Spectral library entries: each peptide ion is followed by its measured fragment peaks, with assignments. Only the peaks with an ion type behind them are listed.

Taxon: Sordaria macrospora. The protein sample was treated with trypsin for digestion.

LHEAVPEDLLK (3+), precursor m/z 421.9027
(451.229) 100 (b4)
(714.404) 79 (y6)
(380.192) 65 (b3)
(251.150) 53 (b2)
(357.705) 46 (y6^2)
(342.129) 44 (int. PED)
(550.297) 39 (b5)
(455.212) 37 (int. PEDL)
(617.351) 35 (y5)
(522.302) 35 (a5)
(488.308) 26 (y4)
(147.113) 25 (y1)
(129.102) 16 (y1-H2O)
(130.086) 16 (y1-NH3)
(110.072) 13 (H immonium)
(373.281) 13 (y3)
(260.196) 12 (y2)
(227.102) 12 (int. PE)
(320.134) 12 (int. HEA-H2O)
(199.107) 11 (int. PE-CO)
(437.211) 11 (b8-H2O^2)
(568.295) 11 (int. PEDLL)
(338.145) 11 (int. HEA)
(599.342) 9 (y5-H2O)
(358.160) 8 (int. EDL)
(267.109) 7 (int. HE)
(229.117) 7 (int. DL)
(245.076) 7 (int. ED)
(223.154) 5 (a2)
(201.123) 4 (int. DL-CO)
(362.181) 4 (b3-H2O)
Reliability: 99%

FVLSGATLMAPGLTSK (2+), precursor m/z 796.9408
(602.351) 100 (y6)
(247.144) 53 (b2)
(219.149) 50 (a2)
(804.428) 40 (y8)
(673.387) 39 (y7)
(1233.651) 36 (y13)
(1018.560) 31 (y10)
(120.081) 29 (F immonium)
(1146.617) 28 (y12)
(1346.741) 22 (y14)
(917.513) 16 (y9)
(335.193) 12 (y3)
(1089.594) 10 (y11)
(129.102) 8 (y1-H2O)
(201.123) 8 (int. LS)
(360.228) 8 (b3)
(1215.632) 7 (y13-H2O)
(584.335) 7 (y6-H2O)
(369.213) 3 (int. PGLT)
(147.113) 3 (y1)
(329.180) 2 (int. LSGA)
(234.143) 2 (y2)
(771.437) 2 (b8-H2O)
(417.215) 2 (int. ATLM)
Reliability: 99%